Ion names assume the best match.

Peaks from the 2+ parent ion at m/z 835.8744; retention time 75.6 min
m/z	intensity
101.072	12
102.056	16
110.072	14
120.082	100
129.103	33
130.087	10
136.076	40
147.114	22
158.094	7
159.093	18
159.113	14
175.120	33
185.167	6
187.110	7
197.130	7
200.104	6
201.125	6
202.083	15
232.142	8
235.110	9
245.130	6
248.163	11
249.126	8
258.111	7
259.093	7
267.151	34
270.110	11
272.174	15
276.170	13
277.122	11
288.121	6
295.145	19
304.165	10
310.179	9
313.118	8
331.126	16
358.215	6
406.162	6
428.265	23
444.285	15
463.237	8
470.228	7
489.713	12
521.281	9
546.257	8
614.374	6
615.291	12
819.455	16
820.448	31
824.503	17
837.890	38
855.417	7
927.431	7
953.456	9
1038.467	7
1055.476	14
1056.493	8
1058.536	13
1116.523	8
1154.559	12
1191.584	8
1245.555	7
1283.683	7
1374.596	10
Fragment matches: imm Q = 101.072, imm E = 102.056, imm H = 110.072, y1-NH3+ = 158.094, imm W = 159.093, y1+ = 175.120, b2+ = 202.083, y2+ = 304.165, b3-H2O+ = 313.118, b3+ = 331.126, y7+ = 927.431, y8-NH3+ = 1038.467, y8+ = 1055.476, y9+ = 1154.559
Proposed sequence: NSEWVQELEHDER - very high
Mods: none
Molecular formula: C70H103N21O27
Precursor error: +0.6 ppm
Intensity explained: 21%
Cleavages seen: 7 of 12
Taxon: Candida albicans
Order not shown by the fragments: N1-S2, E7-D11

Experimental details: The origin of the sample is Candida albicans. Experimental condition: material: isolated mitochondria; extract: FASP trypsin digest. Protease for the digest: trypsin. Fragmentation by HCD; spectra measured on LTQ Orbitrap Elite.